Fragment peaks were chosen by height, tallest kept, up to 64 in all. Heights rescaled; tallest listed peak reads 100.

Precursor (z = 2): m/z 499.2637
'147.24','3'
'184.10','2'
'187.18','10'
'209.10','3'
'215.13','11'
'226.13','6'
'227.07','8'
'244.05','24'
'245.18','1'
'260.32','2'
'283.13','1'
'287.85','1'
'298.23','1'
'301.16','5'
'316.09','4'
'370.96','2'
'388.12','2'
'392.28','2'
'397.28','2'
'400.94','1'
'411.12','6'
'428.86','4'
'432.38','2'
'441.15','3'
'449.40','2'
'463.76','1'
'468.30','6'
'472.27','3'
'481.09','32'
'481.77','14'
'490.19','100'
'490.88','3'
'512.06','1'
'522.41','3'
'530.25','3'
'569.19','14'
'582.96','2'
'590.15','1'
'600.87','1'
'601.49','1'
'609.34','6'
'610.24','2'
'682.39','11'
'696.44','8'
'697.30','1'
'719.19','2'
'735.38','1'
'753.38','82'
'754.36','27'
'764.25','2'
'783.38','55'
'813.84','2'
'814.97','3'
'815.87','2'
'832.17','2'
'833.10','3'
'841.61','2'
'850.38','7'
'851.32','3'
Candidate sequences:
  DVTITAYSK	0.99
Modifications: none | Theoretical neutral mass: 996.5128 Da | Error: +0.1 ppm | Explained intensity: 44% | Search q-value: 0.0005 | From protein: Pyruvate dehydrogenase E1 component subunit beta-2, mitochondrial (Os09g0509200, Q0J0H4) | Protein positions: 246-254 | Species: Oryza sativa | Observed mass: 996.513 Da
Fragment annotation: [(147.24, "y1+"), (187.18, "a2+"), (215.13, "b2+"), (316.09, "b3+"), (392.28, "y7++"), (397.28, "y3+"), (411.12, "b4-H2O+"), (468.30, "y4+"), (490.19, "precursor-H2O++"), (530.25, "b5+"), (569.19, "y5+"), (682.39, "y6+"), (783.38, "y7+")]

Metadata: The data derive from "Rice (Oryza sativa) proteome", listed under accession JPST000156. Sample from Oryza sativa. The protease used was trypsin. The data come from LTQ Orbitrap. Low-resolution MS/MS; allow 0.5 m/z on fragment masses.